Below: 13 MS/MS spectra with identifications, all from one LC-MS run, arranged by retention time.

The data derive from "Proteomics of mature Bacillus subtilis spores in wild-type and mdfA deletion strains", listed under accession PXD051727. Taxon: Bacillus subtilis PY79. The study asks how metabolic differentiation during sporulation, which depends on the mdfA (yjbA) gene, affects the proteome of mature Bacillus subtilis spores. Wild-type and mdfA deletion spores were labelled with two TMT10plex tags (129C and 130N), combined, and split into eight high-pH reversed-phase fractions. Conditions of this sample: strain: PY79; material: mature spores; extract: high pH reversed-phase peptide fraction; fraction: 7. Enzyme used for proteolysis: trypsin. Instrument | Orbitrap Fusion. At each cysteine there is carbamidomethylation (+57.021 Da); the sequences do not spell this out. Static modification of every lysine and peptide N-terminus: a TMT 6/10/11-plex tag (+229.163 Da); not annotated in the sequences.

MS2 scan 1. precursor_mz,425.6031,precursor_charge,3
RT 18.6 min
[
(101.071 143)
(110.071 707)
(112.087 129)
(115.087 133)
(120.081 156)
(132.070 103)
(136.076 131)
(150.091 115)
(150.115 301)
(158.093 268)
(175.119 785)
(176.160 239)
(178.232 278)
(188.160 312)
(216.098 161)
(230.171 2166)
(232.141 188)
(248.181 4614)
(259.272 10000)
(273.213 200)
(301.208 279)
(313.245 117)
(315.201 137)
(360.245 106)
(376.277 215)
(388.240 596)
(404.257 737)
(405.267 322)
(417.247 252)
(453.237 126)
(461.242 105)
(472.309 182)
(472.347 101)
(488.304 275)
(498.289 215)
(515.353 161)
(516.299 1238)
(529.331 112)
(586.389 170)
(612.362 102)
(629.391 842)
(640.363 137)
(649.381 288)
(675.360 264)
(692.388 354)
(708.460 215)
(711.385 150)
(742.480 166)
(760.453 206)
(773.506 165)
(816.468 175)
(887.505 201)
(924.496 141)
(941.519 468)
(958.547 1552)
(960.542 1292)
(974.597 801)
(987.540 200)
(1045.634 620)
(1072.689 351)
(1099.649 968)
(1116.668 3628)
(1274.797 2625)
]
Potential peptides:
* ASQINKR - 90%
Calculated monoisotopic mass: 1273.7872 Da
Organism: Bacillus subtilis
Peak labels:
ion	m/z
imm(Q)	101.071
imm(R-NH3)	112.087
y1-NH3	158.093
y1	175.119
tag ion	230.171
a1	273.213
b1	301.208
y3-NH3(2+)	315.201
a2	360.245
b2	388.240
a3	488.304
b3-H2O	498.289
y2-NH3	515.353
b3	516.299
b4-NH3	612.362
y4-NH3	742.480
y6	974.597
prec	1274.797

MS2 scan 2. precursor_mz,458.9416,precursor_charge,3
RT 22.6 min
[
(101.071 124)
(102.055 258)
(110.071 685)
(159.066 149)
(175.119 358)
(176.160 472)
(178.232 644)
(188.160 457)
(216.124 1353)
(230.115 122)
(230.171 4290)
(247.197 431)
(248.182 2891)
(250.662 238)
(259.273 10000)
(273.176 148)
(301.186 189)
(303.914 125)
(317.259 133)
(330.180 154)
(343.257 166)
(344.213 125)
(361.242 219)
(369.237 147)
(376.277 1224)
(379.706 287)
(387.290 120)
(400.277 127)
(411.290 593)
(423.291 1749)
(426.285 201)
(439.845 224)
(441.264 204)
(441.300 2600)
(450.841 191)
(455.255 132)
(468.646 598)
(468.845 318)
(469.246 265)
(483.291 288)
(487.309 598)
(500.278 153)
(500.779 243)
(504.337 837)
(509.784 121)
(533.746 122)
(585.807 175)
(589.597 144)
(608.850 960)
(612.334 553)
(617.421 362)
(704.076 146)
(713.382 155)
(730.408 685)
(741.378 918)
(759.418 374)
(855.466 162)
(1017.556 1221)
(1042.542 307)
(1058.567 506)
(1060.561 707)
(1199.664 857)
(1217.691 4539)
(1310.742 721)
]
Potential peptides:
* NREELQK - 90%
Calculated monoisotopic mass: 1373.8033 Da
Peak labels:
ion	m/z
imm(Q)	101.071
imm(E)	102.055
tag ion	230.171
b2(2+)	250.662
b1	344.213
y1	376.277
b4(2+)	379.706
b2-NH3	483.291
y2-NH3	487.309
b6(2+)	500.278
y2	504.337
b3-NH3	612.334
y3	617.421
b4-NH3	741.378

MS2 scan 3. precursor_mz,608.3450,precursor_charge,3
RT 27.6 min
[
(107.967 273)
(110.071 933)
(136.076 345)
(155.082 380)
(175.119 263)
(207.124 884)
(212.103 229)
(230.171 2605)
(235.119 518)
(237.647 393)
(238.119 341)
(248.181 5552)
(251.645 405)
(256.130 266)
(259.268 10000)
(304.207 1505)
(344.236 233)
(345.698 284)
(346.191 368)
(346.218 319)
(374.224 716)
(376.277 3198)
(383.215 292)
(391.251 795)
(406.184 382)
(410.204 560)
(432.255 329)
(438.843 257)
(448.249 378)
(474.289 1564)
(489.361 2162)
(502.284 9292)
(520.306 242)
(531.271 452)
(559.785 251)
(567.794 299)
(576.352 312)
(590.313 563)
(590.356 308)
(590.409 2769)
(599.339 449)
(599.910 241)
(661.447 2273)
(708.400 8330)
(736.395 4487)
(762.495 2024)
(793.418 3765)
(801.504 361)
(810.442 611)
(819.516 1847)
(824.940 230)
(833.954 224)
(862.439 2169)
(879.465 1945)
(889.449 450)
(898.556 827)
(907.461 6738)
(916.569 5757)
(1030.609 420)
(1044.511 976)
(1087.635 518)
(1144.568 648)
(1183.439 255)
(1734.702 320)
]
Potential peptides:
* SGQPHGNPGTATLK - 99%
Calculated monoisotopic mass: 1822.0103 Da
Organism: Bacillus subtilis
Peak labels:
ion	m/z
imm(H)	110.071
internal PG	155.082
internal PH-CO	207.124
internal NP	212.103
tag ion	230.171
internal PH	235.119
internal PGT-H2O	238.119
internal PGT	256.130
b2	374.224
y1	376.277
internal PHGN	406.184
a3	474.289
y2	489.361
b3	502.284
b9(2+)	531.271
y3	590.409
b4	599.339
y4	661.447
a5	708.400
b5	736.395
y5	762.495
b6	793.418
y6-H2O	801.504
y6	819.516
a7	879.465
b7-H2O	889.449
y7-H2O	898.556
b7	907.461
y7	916.569
y8	1030.609
b9-NH3	1044.511
y9	1087.635
b10-H2O	1144.568

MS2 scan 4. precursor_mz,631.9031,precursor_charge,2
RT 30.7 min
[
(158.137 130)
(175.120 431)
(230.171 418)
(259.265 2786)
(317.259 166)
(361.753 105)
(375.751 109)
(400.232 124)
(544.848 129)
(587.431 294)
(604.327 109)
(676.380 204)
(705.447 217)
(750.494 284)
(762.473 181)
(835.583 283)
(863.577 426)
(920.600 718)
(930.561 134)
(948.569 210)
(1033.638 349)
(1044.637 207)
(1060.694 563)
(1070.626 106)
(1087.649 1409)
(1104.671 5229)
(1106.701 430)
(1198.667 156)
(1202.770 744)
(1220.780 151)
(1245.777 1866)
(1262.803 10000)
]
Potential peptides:
* KYLGPAR - 90%
Calculated monoisotopic mass: 1261.7912 Da
Organism: Bacillus subtilis
Peak labels:
ion	m/z
y1	175.120
tag ion	230.171
y4	400.232
b6(2+)	544.848
b1	587.431
y6	676.380
b2	750.494
a3	835.583
b3	863.577
b4	920.600
prec	1262.803

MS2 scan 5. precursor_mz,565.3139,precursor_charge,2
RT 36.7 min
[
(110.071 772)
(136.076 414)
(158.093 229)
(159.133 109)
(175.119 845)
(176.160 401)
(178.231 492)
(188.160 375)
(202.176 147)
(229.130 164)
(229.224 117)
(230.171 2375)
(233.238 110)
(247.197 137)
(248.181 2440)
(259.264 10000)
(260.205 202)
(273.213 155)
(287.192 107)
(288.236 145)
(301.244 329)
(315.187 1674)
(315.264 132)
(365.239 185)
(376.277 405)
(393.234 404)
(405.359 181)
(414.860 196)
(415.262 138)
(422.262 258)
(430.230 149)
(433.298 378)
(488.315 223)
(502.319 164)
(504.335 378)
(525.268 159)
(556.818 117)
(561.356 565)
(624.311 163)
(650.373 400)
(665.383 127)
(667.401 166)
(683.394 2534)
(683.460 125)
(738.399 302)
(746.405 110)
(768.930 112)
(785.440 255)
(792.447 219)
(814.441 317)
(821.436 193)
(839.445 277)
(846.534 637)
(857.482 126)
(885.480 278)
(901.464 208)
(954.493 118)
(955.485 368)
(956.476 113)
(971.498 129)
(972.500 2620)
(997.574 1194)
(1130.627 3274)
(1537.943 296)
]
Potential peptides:
* YIGSYAAR - 90%
Calculated monoisotopic mass: 1128.6130 Da
Organism: Bacillus subtilis
Peak labels:
ion	m/z
imm(Y)	136.076
y1-NH3	158.093
y1	175.119
y2-NH3	229.130
tag ion	230.171
a1	365.239
b1	393.234
b2-H2O	488.315
y6	624.311
b4	650.373

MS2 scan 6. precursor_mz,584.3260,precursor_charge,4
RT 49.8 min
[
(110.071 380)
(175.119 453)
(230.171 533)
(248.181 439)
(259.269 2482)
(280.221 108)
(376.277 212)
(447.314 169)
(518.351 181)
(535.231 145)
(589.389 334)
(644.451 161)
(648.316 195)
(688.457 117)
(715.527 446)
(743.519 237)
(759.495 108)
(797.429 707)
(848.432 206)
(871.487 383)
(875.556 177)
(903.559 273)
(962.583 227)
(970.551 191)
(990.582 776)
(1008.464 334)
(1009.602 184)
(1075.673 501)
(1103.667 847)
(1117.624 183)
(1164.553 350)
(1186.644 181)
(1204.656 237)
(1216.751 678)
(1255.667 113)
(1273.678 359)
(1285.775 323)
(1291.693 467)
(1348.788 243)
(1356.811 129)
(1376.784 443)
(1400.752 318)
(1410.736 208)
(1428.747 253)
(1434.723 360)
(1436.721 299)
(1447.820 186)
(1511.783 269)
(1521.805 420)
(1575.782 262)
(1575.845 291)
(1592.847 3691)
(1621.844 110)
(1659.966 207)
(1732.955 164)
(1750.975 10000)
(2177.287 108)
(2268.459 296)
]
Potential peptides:
* RIAADDVFSSHM[+15.9949]AVAAAK - 90%
Calculated monoisotopic mass: 2333.2567 Da
Organism: Bacillus subtilis
Peak labels:
ion	m/z
imm(H)	110.071
tag ion	230.171
y1	376.277
y2	447.314
y3	518.351
y4	589.389
y5	688.457
y6	759.495
b6	871.487
b7	970.551
b8	1117.624
b9-H2O	1186.644
b9	1204.656
b10-H2O	1273.678
b10	1291.693
a11	1400.752
b11-H2O	1410.736
b11	1428.747
b12-CH4SO	1511.783
b12	1575.782

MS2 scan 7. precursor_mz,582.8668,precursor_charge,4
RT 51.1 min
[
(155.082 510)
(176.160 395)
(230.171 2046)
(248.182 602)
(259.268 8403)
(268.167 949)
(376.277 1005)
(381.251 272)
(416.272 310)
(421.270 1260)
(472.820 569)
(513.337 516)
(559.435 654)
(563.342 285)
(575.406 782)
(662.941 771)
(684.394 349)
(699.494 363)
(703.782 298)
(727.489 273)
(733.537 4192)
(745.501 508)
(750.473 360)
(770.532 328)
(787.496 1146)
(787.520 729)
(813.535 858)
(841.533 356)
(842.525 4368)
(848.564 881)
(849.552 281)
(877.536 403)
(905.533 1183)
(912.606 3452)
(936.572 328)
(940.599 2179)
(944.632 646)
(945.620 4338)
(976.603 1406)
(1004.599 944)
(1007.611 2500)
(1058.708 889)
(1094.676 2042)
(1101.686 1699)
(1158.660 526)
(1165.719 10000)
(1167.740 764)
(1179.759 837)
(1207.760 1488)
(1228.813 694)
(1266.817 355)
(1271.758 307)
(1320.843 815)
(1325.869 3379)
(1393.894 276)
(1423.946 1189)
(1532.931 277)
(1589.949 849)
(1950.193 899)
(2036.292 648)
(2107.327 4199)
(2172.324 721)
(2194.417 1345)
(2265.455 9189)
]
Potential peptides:
* KGM[+15.9949]NVPGILPNKK - 90%
Calculated monoisotopic mass: 2327.4534 Da
Organism: Bacillus subtilis
Peak labels:
ion	m/z
tag ion	230.171
y1	376.277
y4(2+)	472.820
y10(3+)	513.337
a1	559.435
y8(2+)	662.941
b3-CH4SO	727.489
y2	733.537
b4-CH4SO	841.533
a4	877.536
b4	905.533
b5-CH4SO	940.599
y4	944.632
a5	976.603
b5	1004.599
b7-CH4SO	1094.676
b8-CH4SO	1207.760
b8	1271.758
b9-CH4SO	1320.843
y9	1423.946

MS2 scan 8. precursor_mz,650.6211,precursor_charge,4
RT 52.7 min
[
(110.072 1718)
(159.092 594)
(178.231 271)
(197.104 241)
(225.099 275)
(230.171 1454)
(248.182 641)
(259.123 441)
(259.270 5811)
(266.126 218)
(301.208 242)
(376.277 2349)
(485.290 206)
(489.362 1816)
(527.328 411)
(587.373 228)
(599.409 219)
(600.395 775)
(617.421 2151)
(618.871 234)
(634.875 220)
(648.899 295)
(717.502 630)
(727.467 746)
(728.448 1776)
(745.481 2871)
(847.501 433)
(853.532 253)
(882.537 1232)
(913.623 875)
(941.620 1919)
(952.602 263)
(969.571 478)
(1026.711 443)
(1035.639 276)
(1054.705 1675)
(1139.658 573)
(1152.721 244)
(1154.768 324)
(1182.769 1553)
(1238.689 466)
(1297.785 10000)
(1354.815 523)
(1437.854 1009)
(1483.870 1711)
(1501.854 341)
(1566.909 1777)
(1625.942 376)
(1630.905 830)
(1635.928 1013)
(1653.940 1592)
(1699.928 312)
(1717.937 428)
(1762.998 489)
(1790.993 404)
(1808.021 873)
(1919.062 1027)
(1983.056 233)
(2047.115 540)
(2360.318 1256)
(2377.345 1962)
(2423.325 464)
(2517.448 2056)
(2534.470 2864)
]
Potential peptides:
* ASKPVIQDWM[+15.9949]SHQQIK - 99%
Calculated monoisotopic mass: 2598.4561 Da
Organism: Bacillus subtilis
Peak labels:
ion	m/z
imm(H)	110.072
imm(W)	159.092
internal SH-CO	197.104
internal SH	225.099
tag ion	230.171
internal HQ	266.126
b1	301.208
y1	376.277
y6(2+)	485.290
y2	489.362
y3-H2O	599.409
y3-NH3	600.395
y3	617.421
a3	717.502
y4-H2O	727.467
y4-NH3	728.448
y4	745.481
y5	882.537
a5	913.623
b5	941.620
y6	969.571
a6	1026.711
b6	1054.705
a7	1154.768
b7	1182.769
y8-CH4SO	1238.689
b8	1297.785
b9	1483.870
b10-CH4SO	1566.909
b10	1630.905
b11-CH4SO	1653.940
b11-H2O	1699.928
b11	1717.937
b12-CH4SO	1790.993
b13-CH4SO	1919.062
b13	1983.056
b14-CH4SO	2047.115

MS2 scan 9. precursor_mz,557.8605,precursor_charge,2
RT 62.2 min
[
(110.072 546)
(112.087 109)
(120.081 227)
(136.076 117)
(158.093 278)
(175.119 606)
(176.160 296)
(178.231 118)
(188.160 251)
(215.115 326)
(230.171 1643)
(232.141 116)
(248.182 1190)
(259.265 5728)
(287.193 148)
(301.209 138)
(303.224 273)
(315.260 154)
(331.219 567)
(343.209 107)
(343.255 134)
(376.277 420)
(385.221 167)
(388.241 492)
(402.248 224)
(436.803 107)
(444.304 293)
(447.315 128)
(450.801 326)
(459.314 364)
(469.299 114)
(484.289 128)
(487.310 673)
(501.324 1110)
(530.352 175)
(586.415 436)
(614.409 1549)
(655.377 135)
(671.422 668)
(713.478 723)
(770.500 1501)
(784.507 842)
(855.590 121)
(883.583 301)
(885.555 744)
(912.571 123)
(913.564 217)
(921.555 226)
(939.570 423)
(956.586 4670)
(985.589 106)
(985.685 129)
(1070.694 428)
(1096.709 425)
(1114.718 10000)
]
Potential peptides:
* TLGIVGLGR - 99%
Calculated monoisotopic mass: 1113.7073 Da
Organism: Bacillus subtilis
Peak labels:
ion	m/z
imm(R-NH3)	112.087
y1-NH3	158.093
y1	175.119
y2-NH3	215.115
tag ion	230.171
y2	232.141
a1	303.224
b1	331.219
y4-NH3	385.221
y4	402.248
b2	444.304
y5-NH3	484.289
b3	501.324
a4	586.415
b4	614.409
y7	671.422
b5	713.478
b6	770.500
y8	784.507
a7	855.590
b7	883.583
prec	1114.718

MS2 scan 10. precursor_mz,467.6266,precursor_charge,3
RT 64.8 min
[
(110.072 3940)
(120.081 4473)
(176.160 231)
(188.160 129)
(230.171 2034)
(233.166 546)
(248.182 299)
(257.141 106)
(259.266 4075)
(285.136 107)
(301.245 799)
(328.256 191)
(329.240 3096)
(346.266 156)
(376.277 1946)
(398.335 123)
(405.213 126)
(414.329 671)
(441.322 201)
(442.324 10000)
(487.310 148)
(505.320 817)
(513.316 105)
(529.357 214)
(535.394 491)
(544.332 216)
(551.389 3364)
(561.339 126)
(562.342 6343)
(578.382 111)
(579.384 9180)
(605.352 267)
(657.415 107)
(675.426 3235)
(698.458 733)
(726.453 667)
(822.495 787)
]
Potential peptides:
* VLHFLGEK - 99%
Calculated monoisotopic mass: 1399.8593 Da
Organism: Bacillus subtilis
Peak labels:
ion	m/z
imm(H)	110.072
imm(F)	120.081
tag ion	230.171
internal HF-CO	257.141
internal HF	285.136
a1	301.245
b1	329.240
y1	376.277
a2	414.329
b2	442.324
y2-H2O	487.310
y2	505.320
y3-H2O	544.332
a3	551.389
y3	562.342
b3	579.384
y4-H2O	657.415
y4	675.426
a4	698.458
b4	726.453
y5	822.495

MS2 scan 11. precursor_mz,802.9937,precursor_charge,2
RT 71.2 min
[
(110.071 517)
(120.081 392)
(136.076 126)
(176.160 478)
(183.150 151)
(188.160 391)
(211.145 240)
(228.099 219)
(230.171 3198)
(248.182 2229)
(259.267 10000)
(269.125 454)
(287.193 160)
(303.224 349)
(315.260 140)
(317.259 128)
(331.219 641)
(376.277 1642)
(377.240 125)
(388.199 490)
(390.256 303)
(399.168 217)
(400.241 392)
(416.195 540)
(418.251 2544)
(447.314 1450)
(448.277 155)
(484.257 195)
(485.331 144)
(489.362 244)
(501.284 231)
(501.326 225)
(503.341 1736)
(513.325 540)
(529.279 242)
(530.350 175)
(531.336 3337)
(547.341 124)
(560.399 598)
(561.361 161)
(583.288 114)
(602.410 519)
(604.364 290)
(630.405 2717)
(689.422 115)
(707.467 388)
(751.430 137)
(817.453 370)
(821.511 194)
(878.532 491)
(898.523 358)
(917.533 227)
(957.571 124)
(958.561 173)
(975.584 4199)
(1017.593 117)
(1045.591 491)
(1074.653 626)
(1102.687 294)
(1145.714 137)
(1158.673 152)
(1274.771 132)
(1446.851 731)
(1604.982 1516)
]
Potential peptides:
* TSIVPGNFIAK - 99%
Calculated monoisotopic mass: 1603.9703 Da
Organism: Bacillus subtilis
Peak labels:
ion	m/z
imm(F)	120.081
tag ion	230.171
internal PGN	269.125
a1	303.224
b1	331.219
y1	376.277
a2	390.256
b2-H2O	400.241
internal PGNF	416.195
b2	418.251
y2	447.314
a3	503.341
b3-H2O	513.325
internal PGNFI	529.279
b3	531.336
y3	560.399
a4	602.410
b4	630.405
y4	707.467
y5	821.511
y6	878.532
b7	898.523
y7-NH3	958.561
y7	975.584
a8	1017.593
b8	1045.591
y8	1074.653
b9	1158.673
y10	1274.771
prec	1604.982

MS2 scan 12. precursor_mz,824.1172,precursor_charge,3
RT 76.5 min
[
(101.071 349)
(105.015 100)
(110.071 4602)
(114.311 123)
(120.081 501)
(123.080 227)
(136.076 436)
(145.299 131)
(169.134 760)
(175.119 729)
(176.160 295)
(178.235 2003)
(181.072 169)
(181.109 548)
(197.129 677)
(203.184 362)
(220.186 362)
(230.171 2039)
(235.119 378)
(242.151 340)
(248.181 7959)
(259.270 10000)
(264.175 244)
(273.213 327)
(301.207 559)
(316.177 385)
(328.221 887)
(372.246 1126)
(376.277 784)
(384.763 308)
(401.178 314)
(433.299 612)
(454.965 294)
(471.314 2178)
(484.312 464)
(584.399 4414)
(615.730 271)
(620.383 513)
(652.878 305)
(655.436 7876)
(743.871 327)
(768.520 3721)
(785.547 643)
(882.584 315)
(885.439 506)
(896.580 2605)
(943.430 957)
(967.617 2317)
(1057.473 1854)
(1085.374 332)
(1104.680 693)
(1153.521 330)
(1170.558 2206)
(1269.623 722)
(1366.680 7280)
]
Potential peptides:
* AAVLALQAHPVLNSFYQNER - 99%
Calculated monoisotopic mass: 2469.3331 Da
Organism: Bacillus subtilis
Peak labels:
ion	m/z
imm(Q)	101.071
imm(H)	110.071
imm(F)	120.081
imm(Y)	136.076
internal PV-CO	169.134
y1	175.119
internal PV	197.129
tag ion	230.171
internal HP	235.119
internal LQ	242.151
a1	273.213
b1	301.207
b2	372.246
y3-NH3	401.178
b3	471.314
b4	584.399
b5	655.436
b6	768.520
b7	896.580
y7	943.430
b8	967.617
y8	1057.473
b9	1104.680
y9-NH3	1153.521
y9	1170.558
y10	1269.623
y11	1366.680

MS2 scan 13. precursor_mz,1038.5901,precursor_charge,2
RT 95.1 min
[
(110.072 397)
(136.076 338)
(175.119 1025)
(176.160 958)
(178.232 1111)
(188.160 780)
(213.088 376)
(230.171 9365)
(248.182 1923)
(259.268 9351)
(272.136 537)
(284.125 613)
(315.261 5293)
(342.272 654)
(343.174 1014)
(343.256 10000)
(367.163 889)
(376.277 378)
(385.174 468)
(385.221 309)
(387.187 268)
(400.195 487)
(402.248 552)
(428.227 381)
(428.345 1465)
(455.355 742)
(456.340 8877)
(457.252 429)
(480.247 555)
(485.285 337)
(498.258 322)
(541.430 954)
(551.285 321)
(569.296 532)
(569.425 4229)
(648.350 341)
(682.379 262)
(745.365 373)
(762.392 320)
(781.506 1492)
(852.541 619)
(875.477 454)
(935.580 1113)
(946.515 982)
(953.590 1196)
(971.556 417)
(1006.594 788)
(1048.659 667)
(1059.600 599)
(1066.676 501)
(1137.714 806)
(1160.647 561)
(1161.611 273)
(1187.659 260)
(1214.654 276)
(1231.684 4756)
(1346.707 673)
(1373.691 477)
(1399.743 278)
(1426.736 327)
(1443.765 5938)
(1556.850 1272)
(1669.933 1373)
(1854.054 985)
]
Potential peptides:
* IILPDATIALNYM[+15.9949]LNR - 99%
Calculated monoisotopic mass: 2075.1652 Da
Organism: Bacillus subtilis
Peak labels:
ion	m/z
imm(Y)	136.076
y1	175.119
internal PD	213.088
tag ion	230.171
y2-NH3	272.136
internal PDA	284.125
a1	315.261
b1	343.256
internal PDAT	385.174
y3-NH3	385.221
y3	402.248
a2	428.345
b2	456.340
y4-CH4SO	485.285
internal PDATI	498.258
a3	541.430
internal PDATIA	569.296
b3	569.425
y11(2+)	648.350
y6-CH4SO	762.392
b5	781.506
b6	852.541
y7-CH4SO	875.477
b7-H2O	935.580
y8-CH4SO	946.515
b7	953.590
prec-CH4SO(2+)	1006.594
b8-H2O	1048.659
y9-CH4SO	1059.600
b8	1066.676
b9	1137.714
y10-CH4SO	1160.647
y11-CH4SO	1231.684
y12-CH4SO	1346.707
y13-CH4SO	1443.765
y14-CH4SO	1556.850
y15-CH4SO	1669.933